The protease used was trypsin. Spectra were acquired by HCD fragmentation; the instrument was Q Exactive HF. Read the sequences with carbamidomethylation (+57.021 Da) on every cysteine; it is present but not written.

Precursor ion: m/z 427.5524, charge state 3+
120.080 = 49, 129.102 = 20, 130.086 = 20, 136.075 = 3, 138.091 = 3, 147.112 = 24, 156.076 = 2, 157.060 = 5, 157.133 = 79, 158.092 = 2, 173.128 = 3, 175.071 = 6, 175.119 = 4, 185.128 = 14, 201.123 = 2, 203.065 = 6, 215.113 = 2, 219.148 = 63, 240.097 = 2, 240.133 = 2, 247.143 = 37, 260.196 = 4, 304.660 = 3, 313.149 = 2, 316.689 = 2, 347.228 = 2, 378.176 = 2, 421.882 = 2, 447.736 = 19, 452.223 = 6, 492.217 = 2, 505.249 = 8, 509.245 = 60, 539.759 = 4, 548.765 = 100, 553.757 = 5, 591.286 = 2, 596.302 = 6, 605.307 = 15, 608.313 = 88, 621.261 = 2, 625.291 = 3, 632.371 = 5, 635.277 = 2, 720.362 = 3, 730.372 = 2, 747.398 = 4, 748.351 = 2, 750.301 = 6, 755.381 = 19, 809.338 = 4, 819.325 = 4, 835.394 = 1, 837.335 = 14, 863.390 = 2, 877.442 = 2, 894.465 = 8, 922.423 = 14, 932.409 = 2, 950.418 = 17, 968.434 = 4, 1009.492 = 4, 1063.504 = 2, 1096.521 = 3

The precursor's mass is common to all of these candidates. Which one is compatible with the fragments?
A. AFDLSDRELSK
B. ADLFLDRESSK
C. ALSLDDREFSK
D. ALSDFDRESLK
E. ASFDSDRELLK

D.

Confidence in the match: 99%
Annotated peaks: Imm-F = 120.080, y1-H2O = 129.102, y1-NH3 = 130.086, y1 = 147.112, a2 = 157.133, int. LS-CO = 173.128, int. SD-CO = 175.071, b2 = 185.128, int. LS = 201.123, int. SD = 203.065, y2 = 260.196, y5++ = 316.689, y3 = 347.228, y7++ = 447.736, y8++ = 505.249, y9-H2O++ = 539.759, y9++ = 548.765, y10-H2O++ = 596.302, y10++ = 605.307, y5 = 632.371, y6-NH3 = 730.372, y6 = 747.398, y7-NH3 = 877.442, y7 = 894.465, y8 = 1009.492, y9 = 1096.521